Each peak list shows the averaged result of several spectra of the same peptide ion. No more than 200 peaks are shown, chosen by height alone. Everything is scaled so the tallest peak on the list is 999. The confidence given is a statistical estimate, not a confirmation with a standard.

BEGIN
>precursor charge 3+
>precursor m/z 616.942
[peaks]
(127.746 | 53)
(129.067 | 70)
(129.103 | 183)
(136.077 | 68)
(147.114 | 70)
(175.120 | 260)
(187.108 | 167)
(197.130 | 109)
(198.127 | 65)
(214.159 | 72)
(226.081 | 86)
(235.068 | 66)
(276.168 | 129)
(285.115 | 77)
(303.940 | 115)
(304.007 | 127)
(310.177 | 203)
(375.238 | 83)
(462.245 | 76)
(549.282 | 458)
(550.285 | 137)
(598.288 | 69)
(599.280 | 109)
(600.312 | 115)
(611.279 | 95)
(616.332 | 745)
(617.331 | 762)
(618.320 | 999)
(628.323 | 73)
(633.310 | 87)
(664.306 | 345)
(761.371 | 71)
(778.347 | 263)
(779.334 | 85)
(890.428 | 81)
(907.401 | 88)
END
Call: QIQGNSAENENN[Deamidated]SWTR
Confidence: very likely
PTMs: deamidation on N12
Cleavages seen: 8 of 15
From protein: Outer membrane porin C (ompC, P06996)
Position in protein: 80-95
Protein's organism: Escherichia coli
Order taken from the database: Q1-S6, A7-N9
Fragment matches: y1 175.12, y2 276.17, y3 462.25, y4 549.28, y5 664.31, y6 778.35, y7 907.40, y10++ 611.28, b6 628.32, a2 214.16, a6 600.31, y4 isotope 550.29

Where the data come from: Source species: Escherichia coli. Fragmentation method: HCD.